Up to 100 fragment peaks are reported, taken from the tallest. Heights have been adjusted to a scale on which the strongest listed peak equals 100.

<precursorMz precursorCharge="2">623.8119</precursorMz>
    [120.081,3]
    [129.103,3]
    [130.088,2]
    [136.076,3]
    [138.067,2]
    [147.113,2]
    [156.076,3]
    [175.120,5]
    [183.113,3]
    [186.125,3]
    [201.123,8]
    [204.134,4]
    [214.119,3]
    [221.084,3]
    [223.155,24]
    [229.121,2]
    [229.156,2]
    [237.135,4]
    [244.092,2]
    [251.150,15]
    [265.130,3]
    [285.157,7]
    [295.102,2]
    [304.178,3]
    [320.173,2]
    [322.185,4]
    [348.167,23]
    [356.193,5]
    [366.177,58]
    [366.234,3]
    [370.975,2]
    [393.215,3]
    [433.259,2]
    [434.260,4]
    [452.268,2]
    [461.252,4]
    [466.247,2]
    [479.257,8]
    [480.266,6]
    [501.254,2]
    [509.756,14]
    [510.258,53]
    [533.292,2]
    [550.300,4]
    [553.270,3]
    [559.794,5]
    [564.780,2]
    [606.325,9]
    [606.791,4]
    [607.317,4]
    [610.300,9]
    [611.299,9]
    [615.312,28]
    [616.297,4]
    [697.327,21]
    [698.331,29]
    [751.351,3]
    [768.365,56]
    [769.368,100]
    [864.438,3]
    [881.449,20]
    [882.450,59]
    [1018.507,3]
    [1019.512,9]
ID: EVHIASGSSGFR (0.99)
Precursor mass error: -0.8 ppm
Explained intensity: 36%
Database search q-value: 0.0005
Precursor neutral mass: 1245.609 Da
Labelled peaks:
* 175.120 = y1+
* 322.185 = y2+
* 466.247 = y4+
* 553.270 = y5+
* 610.300 = y6+
* 697.327 = y7+
* 768.365 = y8+
* 881.449 = y9+
* 1018.507 = y10+
* 509.756 = y10++
* 229.121 = b2+
* 366.177 = b3+
* 479.257 = b4+
* 550.300 = b5+
* 304.178 = y2-H2O+
* 348.167 = b3-H2O+
* 461.252 = b4-H2O+
* 201.123 = a2+
* 120.081 = immonium F

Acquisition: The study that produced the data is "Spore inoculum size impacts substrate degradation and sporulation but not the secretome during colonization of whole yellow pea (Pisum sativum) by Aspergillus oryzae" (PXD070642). The study covers Lathyrus oleraceus and Aspergillus oryzae RIB40. Conditions of this sample: material: aqueous extract of colonized pea; time: 7 days; medium: whole yellow pea (solid-state fermentation). Digestion: trypsin. Spectra were acquired on Orbitrap Exploris 480.